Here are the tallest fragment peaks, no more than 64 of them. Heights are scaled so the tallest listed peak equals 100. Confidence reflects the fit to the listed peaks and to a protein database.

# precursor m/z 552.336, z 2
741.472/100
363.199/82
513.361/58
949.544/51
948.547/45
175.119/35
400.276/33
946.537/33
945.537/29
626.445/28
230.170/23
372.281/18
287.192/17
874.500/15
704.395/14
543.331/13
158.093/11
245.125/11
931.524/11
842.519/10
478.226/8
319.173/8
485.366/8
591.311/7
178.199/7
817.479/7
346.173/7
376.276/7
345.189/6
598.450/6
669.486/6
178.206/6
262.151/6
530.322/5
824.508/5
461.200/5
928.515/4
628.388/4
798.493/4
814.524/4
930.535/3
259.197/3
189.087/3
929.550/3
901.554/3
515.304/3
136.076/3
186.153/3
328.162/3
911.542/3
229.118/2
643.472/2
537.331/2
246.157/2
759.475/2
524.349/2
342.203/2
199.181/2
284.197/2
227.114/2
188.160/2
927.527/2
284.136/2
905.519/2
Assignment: [+229.1629]-GILIDTSR, 99%
Share of listed intensity explained: 66%; Backbone bonds with an ion: 7 of 7; Protein's organism: Mus musculus; Residues the ladder does not order: none
Marked peaks: b5 = 741.472; y3 = 363.199; b3 = 513.361; y1 = 175.119; b2 = 400.276; b4 = 626.445; cleaved tag = 230.170; a2 = 372.281; b1 = 287.192; y6 = 704.395; precursor-H2O++ = 543.331; y1-NH3 = 158.093; y2-NH3 = 245.125; b6 = 842.519; y4 = 478.226; a3 = 485.366; y5 = 591.311; y7 = 817.479; y3-NH3 = 346.173; y3-H2O = 345.189; a4 = 598.450; y2 = 262.151; b6-H2O = 824.508; y4-NH3 = 461.200; a6 = 814.524; a1 = 259.197; internal-TS = 189.087; b7 = 929.550; a7 = 901.554; b7-H2O = 911.542; internal-ID = 229.118; internal-LID = 342.203

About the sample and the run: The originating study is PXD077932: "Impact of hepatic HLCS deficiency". The biological material was derived from Mus musculus. The sample: run type: fraction series; material: liver; genotype: Hlcs floxed; time: 24 h fasted; tmt mix: eGFP-injected control and iCre-injected Hlcs liver knockout; fraction: 6. The protease here was trypsin. Fragmentation was carried out by HCD, with Orbitrap Fusion Lumos as the instrument.